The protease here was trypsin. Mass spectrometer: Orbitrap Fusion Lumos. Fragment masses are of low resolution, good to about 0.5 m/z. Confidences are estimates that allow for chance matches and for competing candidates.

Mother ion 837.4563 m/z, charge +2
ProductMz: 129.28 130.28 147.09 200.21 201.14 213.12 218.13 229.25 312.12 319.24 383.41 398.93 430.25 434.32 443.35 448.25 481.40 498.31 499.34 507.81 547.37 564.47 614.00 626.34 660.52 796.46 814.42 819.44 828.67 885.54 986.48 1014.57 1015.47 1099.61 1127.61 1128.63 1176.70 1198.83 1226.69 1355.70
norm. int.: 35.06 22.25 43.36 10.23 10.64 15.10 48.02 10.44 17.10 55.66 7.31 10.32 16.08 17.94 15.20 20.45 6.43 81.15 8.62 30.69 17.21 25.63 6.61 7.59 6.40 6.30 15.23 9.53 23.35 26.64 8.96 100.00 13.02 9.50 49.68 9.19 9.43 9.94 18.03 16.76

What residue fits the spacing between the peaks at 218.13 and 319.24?
The interval measures 101.11 and matches threonine (T), residue mass 101.05.

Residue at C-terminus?
The residue is lysine (K).

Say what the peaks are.
147.09 y_1 +K; 218.13 y_2 +A; 319.24 y_3 +T; 448.25 y_4 +E; 547.37 y_5 +V; 660.52 y_6 +I; 1176.70 y_11; 383.41 b_3 +RLI; 498.31 b_4 +D; 626.34 b_5 +Q; 814.42 b_7 +ST; 885.54 b_8 +A; 443.35 b_8++; 1014.57 b_9 +E; 507.81 b_9++; 1127.61 b_10 +I; 564.47 b_10++; 1226.69 b_11 +V; 614.00 b_11++; 1355.70 b_12 +E; 200.21 y_2-H2O; 201.14 y_2-NH3; 430.25 y_4-H2O; 796.46 b_7-H2O; 1099.61 a_10; 129.28 a_1 or y_1-H2O; 828.67 p-H2O++; 499.34 b_4 iso1; 1015.47 b_9 iso1; 1128.63 b_10 iso1

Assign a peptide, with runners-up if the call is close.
{"RLIDQSTAEIVETAK": 0.99}